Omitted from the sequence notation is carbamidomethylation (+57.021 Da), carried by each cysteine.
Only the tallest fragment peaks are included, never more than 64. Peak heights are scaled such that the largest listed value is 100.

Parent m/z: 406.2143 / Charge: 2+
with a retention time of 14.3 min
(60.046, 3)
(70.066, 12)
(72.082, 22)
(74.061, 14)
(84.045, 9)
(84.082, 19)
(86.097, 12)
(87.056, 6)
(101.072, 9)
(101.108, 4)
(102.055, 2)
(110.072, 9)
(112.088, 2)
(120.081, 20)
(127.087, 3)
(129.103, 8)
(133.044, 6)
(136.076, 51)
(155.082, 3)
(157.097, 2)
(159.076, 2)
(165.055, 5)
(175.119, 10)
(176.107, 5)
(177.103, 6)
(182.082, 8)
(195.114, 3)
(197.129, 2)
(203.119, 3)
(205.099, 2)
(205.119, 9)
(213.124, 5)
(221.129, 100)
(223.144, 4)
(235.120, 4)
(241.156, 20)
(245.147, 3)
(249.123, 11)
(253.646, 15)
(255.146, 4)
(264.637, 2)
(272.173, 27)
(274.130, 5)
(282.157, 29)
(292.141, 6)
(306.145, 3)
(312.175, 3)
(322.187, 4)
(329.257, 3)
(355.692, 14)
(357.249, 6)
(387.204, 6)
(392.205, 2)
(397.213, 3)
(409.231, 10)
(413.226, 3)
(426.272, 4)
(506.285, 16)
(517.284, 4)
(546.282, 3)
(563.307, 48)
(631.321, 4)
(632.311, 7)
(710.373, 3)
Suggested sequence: TFGPHPR [99%]
Error: +0.5 ppm | Backbone bonds with an ion: 6 of 6 | Protein: Large ribosomal subunit protein uL4m (FUG_LOCUS237197, A0A4U9ELW6) | Location: 154-160 | Organism: Gibberella zeae | Neutral mass: 810.414 Da
Labelled peaks:
y1 175.119
y2 272.173
y3 409.231
y4 506.285
y4^2+ 253.646
y5 563.307
y5^2+ 282.157
y6 710.373
y6^2+ 355.692
b2 249.123
b3 306.145
y2-NH3 255.146
y3-NH3 392.205
y5-NH3 546.282
a1 74.061
a2 221.129
precursor-H2O^2+ 397.213
internal GP-CO 127.087
internal GP 155.082
internal FG-CO 177.103
internal FG 205.099
internal PH 235.120
internal GPH 292.141
immonium P 70.066
immonium H 110.072
immonium R-NH3 112.088
immonium F 120.081

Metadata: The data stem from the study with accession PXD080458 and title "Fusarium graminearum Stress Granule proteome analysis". The material is from Fusarium graminearum. Recorded for this sample: extract: stress granule-enriched fraction. Enzymatic digestion was performed using trypsin. Mass spectrometer: Q Exactive.